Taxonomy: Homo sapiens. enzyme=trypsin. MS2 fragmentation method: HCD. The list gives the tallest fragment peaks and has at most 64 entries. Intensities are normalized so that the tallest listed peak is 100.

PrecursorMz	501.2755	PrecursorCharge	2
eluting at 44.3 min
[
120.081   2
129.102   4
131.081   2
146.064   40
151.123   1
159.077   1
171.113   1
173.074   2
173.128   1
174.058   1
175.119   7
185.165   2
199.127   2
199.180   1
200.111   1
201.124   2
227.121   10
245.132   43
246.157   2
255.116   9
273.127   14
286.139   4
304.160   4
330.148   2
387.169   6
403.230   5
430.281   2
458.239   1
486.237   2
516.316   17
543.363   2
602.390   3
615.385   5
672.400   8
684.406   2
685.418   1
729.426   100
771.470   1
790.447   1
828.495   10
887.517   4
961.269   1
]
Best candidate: [Acetyl]-MVGGVLVER
ID confidence: high, 99%
Formula: C43H76N12O13S
Theoretical neutral mass: 1000.5376 Da
Precursor error: -1.1 ppm
Explained intensity: 83%
Backbone bonds with an ion: 8 of 8
Organism: Homo sapiens
Precursor neutral mass: 1000.536 Da
Stretches of unproven order: none
Fragment annotation:
- y1, 175.119
- y2, 304.160
- y3, 403.230
- y4, 516.316
- y5, 615.385
- y6, 672.400
- y7, 729.426
- y8, 828.495
- b1, 174.058
- b2, 273.127
- b3, 330.148
- b4, 387.169
- b5, 486.237
- b2-H2O, 255.116
- a1, 146.064
- a2, 245.132